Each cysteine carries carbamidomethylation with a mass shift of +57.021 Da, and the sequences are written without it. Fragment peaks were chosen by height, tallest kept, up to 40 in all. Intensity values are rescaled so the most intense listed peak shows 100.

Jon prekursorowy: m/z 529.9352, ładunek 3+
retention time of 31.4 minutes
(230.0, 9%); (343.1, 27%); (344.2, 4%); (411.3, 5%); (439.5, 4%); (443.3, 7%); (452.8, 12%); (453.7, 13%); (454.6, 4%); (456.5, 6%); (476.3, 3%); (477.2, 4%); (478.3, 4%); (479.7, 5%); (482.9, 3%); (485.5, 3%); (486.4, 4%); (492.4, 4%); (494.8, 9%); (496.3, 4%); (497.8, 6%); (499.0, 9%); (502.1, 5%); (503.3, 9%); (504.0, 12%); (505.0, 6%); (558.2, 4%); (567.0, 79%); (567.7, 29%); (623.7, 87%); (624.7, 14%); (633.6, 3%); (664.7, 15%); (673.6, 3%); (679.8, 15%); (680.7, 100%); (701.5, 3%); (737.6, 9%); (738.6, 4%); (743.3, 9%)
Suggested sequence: NDLILDGYKM[Oxidation]HPR
Posterior probability: 0.90
Modifications: oxidation on M10
Calculated mass: 1586.7875 Da
Precursor mass error: -2.4 ppm
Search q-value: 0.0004
Residues whose order the peaks leave open: L5-R13
Fragment ions:
230.0 → b2
343.1 → b3
452.8 → y7++ or b8++
453.7 → y11+++
567.0 → y9++
623.7 → y10++
679.8 → y11++
737.6 → y12++

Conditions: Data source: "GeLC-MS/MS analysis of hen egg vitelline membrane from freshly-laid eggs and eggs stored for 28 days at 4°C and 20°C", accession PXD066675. The sample analysed here came from Gallus gallus. Recorded for this sample: strain: Lohmann Tradition laying hens; material: egg vitelline membrane; time: 0 days (freshly laid); treatment: none (freshly laid). Protease: trypsin. Acquisition was done on LTQ Orbitrap Velos. Fragment tolerance: 0.5 m/z.